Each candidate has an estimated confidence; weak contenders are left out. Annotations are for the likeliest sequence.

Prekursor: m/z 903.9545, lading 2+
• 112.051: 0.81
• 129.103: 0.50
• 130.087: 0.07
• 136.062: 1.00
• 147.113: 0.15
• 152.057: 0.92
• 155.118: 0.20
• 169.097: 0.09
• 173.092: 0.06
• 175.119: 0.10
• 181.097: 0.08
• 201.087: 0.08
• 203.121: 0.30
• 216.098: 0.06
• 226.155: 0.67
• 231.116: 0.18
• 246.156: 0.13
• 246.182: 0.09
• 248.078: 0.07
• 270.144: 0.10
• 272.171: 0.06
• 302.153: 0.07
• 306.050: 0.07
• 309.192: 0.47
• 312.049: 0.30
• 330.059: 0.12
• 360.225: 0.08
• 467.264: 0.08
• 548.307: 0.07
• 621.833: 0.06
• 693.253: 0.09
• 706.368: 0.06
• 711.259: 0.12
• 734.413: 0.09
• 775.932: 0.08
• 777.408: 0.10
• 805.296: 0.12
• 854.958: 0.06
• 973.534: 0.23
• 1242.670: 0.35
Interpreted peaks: 147.113 is y1, 246.182 is y2, 360.225 is y3, 548.307 is y5, 706.368 is y7, 777.408 is y8, 973.534 is y10, 1242.670 is y13, 621.833 is y13^2, 734.413 is y15^2, 129.103 is y1-H2O, 130.087 is y1-NH3, 775.932 is y16-H3PO4^2, 467.264 is b5-H3PO4, 854.958 is precursor-H3PO4^2
Best match: TGT[Phospho]PKPATPVAGTSTNVK
Chance of being right: 0.90
Other candidates: T[Phospho]GTPKPATPVAGTSTNVK (0.10)
Mods: phosphorylation on T3 | Theoretical neutral mass: 1805.8924 Da | Share of listed intensity explained: 25% | From protein: Ubiquitin fusion degradation protein (NCU06856, Q1K8J9) | Taxon: Neurospora crassa | Stretches of unproven order: T1-T3, P4-K5, P6-T8, P9-V10, G12-T13, S14-T15

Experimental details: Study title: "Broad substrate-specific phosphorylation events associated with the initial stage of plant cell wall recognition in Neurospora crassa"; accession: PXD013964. Sample organism: Neurospora crassa. Experimental condition: strain: FGSC 2489; genotype: wild type; medium: Vogel's salts, pre-grown on 2% sucrose; treatment: D-xylose; dose: 2 mM; time: 2 minute; extract: IMAC phosphopeptide enrichment. Proteins were digested with trypsin. The instrument was Q Exactive.